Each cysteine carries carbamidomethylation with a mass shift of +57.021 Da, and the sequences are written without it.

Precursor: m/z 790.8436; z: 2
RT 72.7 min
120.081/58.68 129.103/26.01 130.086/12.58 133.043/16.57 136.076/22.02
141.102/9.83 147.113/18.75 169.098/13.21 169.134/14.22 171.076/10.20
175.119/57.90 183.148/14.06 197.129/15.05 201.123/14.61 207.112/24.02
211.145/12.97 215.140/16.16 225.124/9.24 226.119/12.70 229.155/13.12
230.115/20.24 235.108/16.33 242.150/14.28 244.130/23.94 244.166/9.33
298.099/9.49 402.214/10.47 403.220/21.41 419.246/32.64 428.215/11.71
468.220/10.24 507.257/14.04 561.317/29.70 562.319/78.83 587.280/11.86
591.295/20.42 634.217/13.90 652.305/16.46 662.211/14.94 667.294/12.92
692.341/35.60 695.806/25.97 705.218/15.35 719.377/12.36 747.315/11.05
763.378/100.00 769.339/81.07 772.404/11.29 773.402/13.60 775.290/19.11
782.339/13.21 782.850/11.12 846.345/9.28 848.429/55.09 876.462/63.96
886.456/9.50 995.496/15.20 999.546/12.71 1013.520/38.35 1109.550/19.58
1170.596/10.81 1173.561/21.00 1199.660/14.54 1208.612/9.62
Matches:
1. (carb)-FGCCHLATGDMLR (very likely)
Theoretical neutral mass: 1579.6694 Da; Precursor mass error: +2.1 ppm; Backbone bonds with an ion: 10 of 12; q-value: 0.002; Neutral mass: 1579.673 Da
Fragment ions: 175.12 y1, 419.25 y3, 591.30 y5, 692.34 y6, 763.38 y7, 876.46 y8, 1013.52 y9, 1173.56 y10, 587.28 y10++, 667.29 y11++, 695.81 y12++, 705.22 b5, 402.21 y3-NH3, 782.34 prec-NH3++, 230.12 internal ATG, 120.08 immonium F, 133.04 immonium C(cam)

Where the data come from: The sample was obtained from Sporothrix sp. Protein digestion was performed with trypsin. The mass spectrometer used was Orbitrap Exploris 480, with HCD as the fragmentation method.